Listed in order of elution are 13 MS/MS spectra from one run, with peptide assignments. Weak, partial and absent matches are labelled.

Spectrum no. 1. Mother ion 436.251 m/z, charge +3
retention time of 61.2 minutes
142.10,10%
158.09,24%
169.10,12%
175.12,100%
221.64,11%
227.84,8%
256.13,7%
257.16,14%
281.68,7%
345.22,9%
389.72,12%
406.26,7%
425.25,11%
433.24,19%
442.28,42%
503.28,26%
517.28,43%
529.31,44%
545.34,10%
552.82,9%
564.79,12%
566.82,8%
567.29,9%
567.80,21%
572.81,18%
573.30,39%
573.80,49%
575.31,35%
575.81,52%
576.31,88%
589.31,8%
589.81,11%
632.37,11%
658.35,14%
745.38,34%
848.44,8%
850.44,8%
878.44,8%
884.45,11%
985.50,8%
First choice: (tmtpro)-TRSESPAVR (secure)
Order not shown by the fragments: none
Peaks accounted for: {"175.12": "y1", "529.31": "y5", "517.28": "b7++", "442.28": "y4", "745.38": "y7", "158.09": "y1-NH3", "433.24": "b5++", "658.35": "y6", "257.16": "y2-NH3", "169.10": "internal PA", "389.72": "b4++", "884.45": "y8-NH3", "632.37": "b3-NH3", "425.25": "y4-NH3", "221.64": "y4++", "545.34": "b2-NH3", "345.22": "y3", "566.82": "b8++", "848.44": "b5-NH3", "256.13": "internal SPA", "406.26": "b1", "281.68": "b2++"}

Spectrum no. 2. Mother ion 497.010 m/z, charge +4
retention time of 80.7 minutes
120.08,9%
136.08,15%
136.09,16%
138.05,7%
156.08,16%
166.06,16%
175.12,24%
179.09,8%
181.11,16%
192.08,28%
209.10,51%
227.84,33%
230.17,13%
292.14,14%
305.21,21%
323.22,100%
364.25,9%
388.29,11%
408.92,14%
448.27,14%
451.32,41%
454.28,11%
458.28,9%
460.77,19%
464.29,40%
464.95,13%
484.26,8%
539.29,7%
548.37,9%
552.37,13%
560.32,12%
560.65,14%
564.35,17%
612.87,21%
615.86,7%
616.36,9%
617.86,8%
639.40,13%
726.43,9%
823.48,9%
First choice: (tmtpro)-AHT(ph)FSHPPSSTK(tmtpro) (uncertain); else (tmtpro)-AHTFS(ph)HPPSSTK(tmtpro) (uncertain)
These differ only in where the modification sits.
Peaks accounted for, taking the likeliest candidate: {"451.32": "y1", "305.21": "tag ion", "460.77": "y6++", "639.40": "y3", "552.37": "y2", "726.43": "y4", "823.48": "y5", "120.08": "imm(F)", "484.26": "b6-H3PO4++"}

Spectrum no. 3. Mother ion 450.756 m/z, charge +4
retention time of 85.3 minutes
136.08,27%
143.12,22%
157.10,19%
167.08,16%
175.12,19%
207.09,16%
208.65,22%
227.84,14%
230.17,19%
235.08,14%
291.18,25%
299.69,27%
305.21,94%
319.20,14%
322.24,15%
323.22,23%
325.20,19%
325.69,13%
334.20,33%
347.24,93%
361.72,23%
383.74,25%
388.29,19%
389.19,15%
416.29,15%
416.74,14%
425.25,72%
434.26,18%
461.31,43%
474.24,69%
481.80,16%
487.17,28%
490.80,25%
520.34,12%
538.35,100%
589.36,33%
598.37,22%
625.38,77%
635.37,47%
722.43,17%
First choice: (tmtpro)-RHS(ph)VTLPSSK(tmtpro) (secure)
Order not shown by the fragments: S3-L6, S9-K10
Peaks accounted for: {"538.35": "y2", "305.21": "tag ion", "625.38": "y3", "474.24": "b5-H2O++", "461.31": "b1", "334.20": "b3-H3PO4++", "299.69": "b2++", "383.74": "b4-H3PO4++", "490.80": "b6-H3PO4++", "291.18": "b2-NH3++", "361.72": "y4++", "598.37": "b2", "434.26": "b5-H3PO4++", "722.43": "y4", "520.34": "y2-H2O"}

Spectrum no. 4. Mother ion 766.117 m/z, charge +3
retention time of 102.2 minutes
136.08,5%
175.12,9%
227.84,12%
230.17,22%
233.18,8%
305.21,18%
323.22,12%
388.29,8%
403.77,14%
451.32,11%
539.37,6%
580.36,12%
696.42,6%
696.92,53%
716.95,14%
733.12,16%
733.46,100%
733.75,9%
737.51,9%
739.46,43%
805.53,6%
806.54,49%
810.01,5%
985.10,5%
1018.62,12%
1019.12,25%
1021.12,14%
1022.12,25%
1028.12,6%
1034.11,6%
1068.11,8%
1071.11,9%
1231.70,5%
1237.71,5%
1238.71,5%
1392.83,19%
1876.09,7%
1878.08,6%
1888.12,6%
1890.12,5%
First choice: (tmtpro)-K(tmtpro)S(ph)PPK(tmtpro)ADEK(tmtpro) (probable)
Order not shown by the fragments: P3-D7
Peaks accounted for: {"733.46": "precursor-H3PO4+++", "696.92": "y7++", "806.54": "b2-H3PO4", "1392.83": "y7", "305.21": "tag ion", "403.77": "b2-H3PO4++", "580.36": "y2", "451.32": "y1", "737.51": "b1", "810.01": "b7-H3PO4++"}

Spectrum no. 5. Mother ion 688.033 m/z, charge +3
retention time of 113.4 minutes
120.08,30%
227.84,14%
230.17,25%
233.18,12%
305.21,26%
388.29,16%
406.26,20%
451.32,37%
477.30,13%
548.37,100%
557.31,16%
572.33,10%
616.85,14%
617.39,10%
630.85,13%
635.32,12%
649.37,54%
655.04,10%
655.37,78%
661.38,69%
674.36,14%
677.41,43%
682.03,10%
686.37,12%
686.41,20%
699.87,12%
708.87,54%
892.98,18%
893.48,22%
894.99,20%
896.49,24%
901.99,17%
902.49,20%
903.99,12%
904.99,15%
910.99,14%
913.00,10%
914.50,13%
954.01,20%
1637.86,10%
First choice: (tmtpro)-K(tmtpro)SEC(cam)FSS(ph)PK(tmtpro) (secure)
Order not shown by the fragments: K1-E3
Peaks accounted for: {"548.37": "y2", "655.37": "precursor-H3PO4+++", "708.87": "b7-H3PO4++", "451.32": "y1", "120.08": "imm(F)", "305.21": "tag ion", "557.31": "b4++", "674.36": "b6++", "477.30": "b3++", "630.85": "b5++", "617.39": "y3-H3PO4", "682.03": "precursor-H2O+++"}

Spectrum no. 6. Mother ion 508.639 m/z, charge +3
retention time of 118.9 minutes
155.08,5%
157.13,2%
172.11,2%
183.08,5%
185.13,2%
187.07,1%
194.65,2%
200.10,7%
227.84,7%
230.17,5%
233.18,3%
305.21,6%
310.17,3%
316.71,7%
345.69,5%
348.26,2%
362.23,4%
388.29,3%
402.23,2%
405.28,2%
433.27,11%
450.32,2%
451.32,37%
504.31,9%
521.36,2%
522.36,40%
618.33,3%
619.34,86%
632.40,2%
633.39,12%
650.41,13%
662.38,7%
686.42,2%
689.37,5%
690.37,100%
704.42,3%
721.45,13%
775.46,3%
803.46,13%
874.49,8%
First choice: (tmtpro)-GAADAIAQAK(tmtpro) (secure)
Order not shown by the fragments: none
Peaks accounted for: {"690.37": "b5", "619.34": "b4", "522.36": "y2", "451.32": "y1", "803.46": "b6", "650.41": "y3", "721.45": "y4", "633.39": "y3-NH3", "433.27": "b2", "504.31": "b3", "874.49": "b7", "200.10": "internal AQ", "662.38": "a5", "305.21": "tag ion", "362.23": "b1", "775.46": "a6", "704.42": "y4-NH3", "172.11": "internal AQ-CO", "405.28": "a2", "185.13": "internal AI", "632.40": "y3-H2O", "157.13": "internal AI-CO", "187.07": "internal AD"}

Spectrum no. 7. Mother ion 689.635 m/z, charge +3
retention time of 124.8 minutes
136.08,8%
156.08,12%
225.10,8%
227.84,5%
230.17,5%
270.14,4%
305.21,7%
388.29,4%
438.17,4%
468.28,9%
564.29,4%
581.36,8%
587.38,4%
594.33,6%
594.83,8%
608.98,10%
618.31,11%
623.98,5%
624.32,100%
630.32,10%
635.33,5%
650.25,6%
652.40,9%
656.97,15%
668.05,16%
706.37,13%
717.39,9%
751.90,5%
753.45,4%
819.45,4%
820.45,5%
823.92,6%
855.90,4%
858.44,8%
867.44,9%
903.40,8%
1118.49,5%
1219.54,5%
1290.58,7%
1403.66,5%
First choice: (tmtpro)-YLATSQPRPDS(ph)SGS(ph)H (favoured); else (tmtpro)-YLATSQPRPDSS(ph)GS(ph)H (outside chance); else (tmtpro)-YLATSQPRPDS(ph)S(ph)GSH (outside chance); else (tmtpro)-YLATS(ph)QPRPDSSGS(ph)H (outside chance)
These differ only in where the modification sits.
Peaks accounted for, taking the likeliest candidate: {"656.97": "precursor-H3PO4+++", "156.08": "y1", "468.28": "b1", "652.40": "b3", "717.39": "b10++", "581.36": "b2", "136.08": "imm(Y)", "225.10": "y2-H3PO4", "305.21": "tag ion", "823.92": "b13-H3PO4++", "751.90": "b11-H3PO4++", "753.45": "b4"}

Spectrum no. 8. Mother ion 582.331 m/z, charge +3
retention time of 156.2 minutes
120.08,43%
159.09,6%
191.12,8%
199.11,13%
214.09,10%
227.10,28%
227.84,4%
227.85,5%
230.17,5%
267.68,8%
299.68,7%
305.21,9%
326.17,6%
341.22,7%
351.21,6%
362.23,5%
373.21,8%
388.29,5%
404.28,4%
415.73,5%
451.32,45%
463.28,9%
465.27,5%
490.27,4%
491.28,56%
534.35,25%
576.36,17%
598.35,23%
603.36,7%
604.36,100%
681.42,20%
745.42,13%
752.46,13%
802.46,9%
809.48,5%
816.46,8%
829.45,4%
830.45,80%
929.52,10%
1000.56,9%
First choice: (tmtpro)-GEIPEVAFM(ox)K(tmtpro) (secure)
Order not shown by the fragments: P4-E5
Peaks accounted for: {"604.36": "b3", "830.45": "b5", "491.28": "b2", "451.32": "y1", "120.08": "imm(F)", "227.10": "internal PE", "534.35": "y2-CH4SO", "598.35": "y2", "681.42": "y3-CH4SO", "576.36": "a3", "745.42": "y3", "752.46": "y4-CH4SO", "199.11": "internal PE-CO", "929.52": "b6", "802.46": "a5", "463.28": "a2", "305.21": "tag ion", "1000.56": "b7", "267.68": "y2-CH4SO++", "816.46": "y4", "373.21": "y3++", "299.68": "y2++", "341.22": "y3-CH4SO++", "326.17": "internal PEV", "362.23": "b1"}

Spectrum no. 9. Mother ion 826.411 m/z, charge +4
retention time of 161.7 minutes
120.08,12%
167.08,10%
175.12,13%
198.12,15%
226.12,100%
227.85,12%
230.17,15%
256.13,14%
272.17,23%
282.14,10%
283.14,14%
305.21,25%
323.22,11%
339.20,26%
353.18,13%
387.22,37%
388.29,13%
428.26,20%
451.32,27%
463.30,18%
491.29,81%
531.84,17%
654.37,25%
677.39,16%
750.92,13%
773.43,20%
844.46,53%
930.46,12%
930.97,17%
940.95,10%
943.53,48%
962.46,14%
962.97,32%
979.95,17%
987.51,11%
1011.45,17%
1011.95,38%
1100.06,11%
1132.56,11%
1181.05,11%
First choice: (tmtpro)-WPQGAVPQLPPSAPATSEM(ox)TTT(ph)PERPR (outside chance); else (tmtpro)-WPQGAVPQLPPSAPATS(ph)EM(ox)TTTPERPR (outside chance); else (tmtpro)-WPQGAVPQLPPS(ph)APATSEM(ox)TTTPERPR (outside chance); else (tmtpro)-WPQGAVPQLPPSAPAT(ph)SEM(ox)TTTPERPR (outside chance)
These differ only in where the modification sits.
Peaks accounted for, taking the likeliest candidate: {"491.29": "b1", "844.46": "b5", "943.53": "b6", "1011.95": "y18++ 13C", "962.97": "y18-H3PO4++ 13C", "339.20": "internal PQL", "305.21": "tag ion", "654.37": "y5", "272.17": "y2", "773.43": "b4", "463.30": "a1", "1011.45": "y18++", "962.46": "y18-H3PO4++", "283.14": "internal PQG", "256.13": "internal PSA", "175.12": "y1", "353.18": "internal PPSA", "282.14": "internal PPS"}

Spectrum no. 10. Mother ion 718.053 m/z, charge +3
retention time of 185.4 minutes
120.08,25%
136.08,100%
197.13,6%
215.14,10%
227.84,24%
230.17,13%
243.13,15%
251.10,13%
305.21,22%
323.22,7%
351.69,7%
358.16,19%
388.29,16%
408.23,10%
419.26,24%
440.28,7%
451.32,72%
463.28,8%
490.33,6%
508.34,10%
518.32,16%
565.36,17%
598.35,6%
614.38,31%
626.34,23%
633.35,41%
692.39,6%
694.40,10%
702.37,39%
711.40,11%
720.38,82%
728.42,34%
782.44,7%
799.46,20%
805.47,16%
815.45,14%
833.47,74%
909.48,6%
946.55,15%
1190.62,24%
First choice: (tmtpro)-NVDSILEDYANYK(tmtpro) (secure)
Order not shown by the fragments: E7-D8
Peaks accounted for: {"136.08": "imm(Y)", "720.38": "b4", "833.47": "b5", "451.32": "y1", "633.35": "b3", "702.37": "b4-H2O", "728.42": "y3", "614.38": "y2", "419.26": "b1", "1190.62": "b8", "305.21": "tag ion", "799.46": "y4", "358.16": "internal LED", "805.47": "a5", "518.32": "b2", "946.55": "b6", "243.13": "internal LE", "815.45": "b5-H2O", "711.40": "y3-NH3", "215.14": "internal LE-CO", "782.44": "y4-NH3", "490.33": "a2", "692.39": "a4"}

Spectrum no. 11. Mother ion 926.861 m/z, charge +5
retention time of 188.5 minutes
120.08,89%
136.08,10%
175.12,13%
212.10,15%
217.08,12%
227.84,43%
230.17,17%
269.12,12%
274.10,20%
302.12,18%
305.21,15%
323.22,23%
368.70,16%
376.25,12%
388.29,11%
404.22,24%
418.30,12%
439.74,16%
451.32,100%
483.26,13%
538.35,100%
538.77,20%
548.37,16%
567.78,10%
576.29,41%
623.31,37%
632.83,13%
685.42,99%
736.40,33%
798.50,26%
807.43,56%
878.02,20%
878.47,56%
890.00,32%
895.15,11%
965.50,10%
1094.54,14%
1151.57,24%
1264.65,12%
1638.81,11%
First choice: (tmtpro)-AC(cam)SLAASEGLSSAQPNGPPEAEPRPPQS(ph)PASTASFIFSK(tmtpro) (uncertain); else (tmtpro)-AC(cam)SLAASEGLSSAQPNGPPEAEPRPPQSPASTAS(ph)FIFSK(tmtpro) (outside chance); else (tmtpro)-AC(cam)SLAASEGLSSAQPNGPPEAEPRPPQSPAS(ph)TASFIFSK(tmtpro) (outside chance); else (tmtpro)-AC(cam)SLAASEGLSSAQPNGPPEAEPRPPQSPAST(ph)ASFIFSK(tmtpro) (outside chance)
These differ only in where the modification sits.
Peaks accounted for, taking the likeliest candidate: {"538.35": "y2", "451.32": "y1", "685.42": "y3", "120.08": "imm(F)", "807.43": "b5", "878.47": "b6", "623.31": "b3", "736.40": "b4", "798.50": "y4", "1151.57": "b9", "274.10": "internal SEG", "305.21": "tag ion", "212.10": "internal PN", "1094.54": "b8", "1264.65": "b10", "217.08": "internal SE", "376.25": "b1", "269.12": "internal PNG", "965.50": "b7"}

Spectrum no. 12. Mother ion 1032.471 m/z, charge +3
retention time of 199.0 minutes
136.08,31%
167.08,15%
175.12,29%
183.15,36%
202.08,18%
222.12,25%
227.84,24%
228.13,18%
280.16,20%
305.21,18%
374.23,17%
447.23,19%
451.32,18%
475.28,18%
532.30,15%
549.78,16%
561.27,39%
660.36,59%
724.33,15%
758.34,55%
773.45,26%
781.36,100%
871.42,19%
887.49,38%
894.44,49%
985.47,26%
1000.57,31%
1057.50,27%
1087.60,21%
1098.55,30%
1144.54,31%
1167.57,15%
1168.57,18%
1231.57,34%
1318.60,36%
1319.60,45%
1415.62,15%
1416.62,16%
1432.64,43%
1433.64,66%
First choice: (tmtpro)-S(ph)TGQLNLSTS(ph)PINSSSYLGYNSNAR (favoured); else (tmtpro)-ST(ph)GQLNLSTS(ph)PINSSSYLGYNSNAR (outside chance)
These differ only in where the modification sits.
Peaks accounted for, taking the likeliest candidate: {"781.36": "y7", "1433.64": "y13 13C", "660.36": "b4-H3PO4", "758.34": "b4", "894.44": "y8", "1319.60": "y12 13C", "1432.64": "y13", "561.27": "y5", "887.49": "b6-H3PO4", "1318.60": "y12", "1231.57": "y11", "1144.54": "y10", "136.08": "imm(Y)", "1000.57": "b7-H3PO4", "1098.55": "b7", "175.12": "y1", "1057.50": "y9", "985.47": "b6", "773.45": "b5-H3PO4", "1087.60": "b8-H3PO4", "447.23": "y4", "871.42": "b5", "305.21": "tag ion", "475.28": "b2-H3PO4", "202.08": "internal NS", "228.13": "internal LN", "1168.57": "b8-H2O 13C", "1416.62": "y13-NH3 13C", "724.33": "y6", "532.30": "b3-H3PO4", "1415.62": "y13-NH3", "1167.57": "b8-H2O"}

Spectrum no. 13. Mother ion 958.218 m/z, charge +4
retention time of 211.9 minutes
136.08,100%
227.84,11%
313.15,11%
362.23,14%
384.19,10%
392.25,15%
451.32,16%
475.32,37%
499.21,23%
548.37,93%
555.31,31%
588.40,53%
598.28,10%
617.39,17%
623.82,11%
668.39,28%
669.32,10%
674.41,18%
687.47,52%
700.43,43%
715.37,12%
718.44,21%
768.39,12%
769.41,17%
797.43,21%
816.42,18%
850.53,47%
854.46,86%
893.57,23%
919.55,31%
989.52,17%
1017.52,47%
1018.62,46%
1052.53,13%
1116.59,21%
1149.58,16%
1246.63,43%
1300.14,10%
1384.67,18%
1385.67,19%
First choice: (tmtpro)-SYIEGYVPSQADVAVFEAVSS(ph)PPPADLC(cam)HALR (uncertain); else (tmtpro)-SYIEGYVPS(ph)QADVAVFEAVSSPPPADLC(cam)HALR (outside chance); else (tmtpro)-SYIEGYVPSQADVAVFEAVS(ph)SPPPADLC(cam)HALR (outside chance)
These differ only in where the modification sits.
Peaks accounted for, taking the likeliest candidate: {"136.08": "imm(Y)", "854.46": "b5", "1017.52": "b6", "1246.63": "y11", "555.31": "b2", "668.39": "b3", "499.21": "internal PSQAD", "797.43": "b4", "1116.59": "b7", "769.41": "y6", "989.52": "a6", "1149.58": "y10", "392.25": "b1", "1052.53": "y9", "623.82": "y11++", "313.15": "internal PSQ", "598.28": "internal PSQADV", "384.19": "internal PSQA"}

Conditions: The sample material stems from Homo sapiens. Enzyme: trypsin. The method of fragmentation was HCD.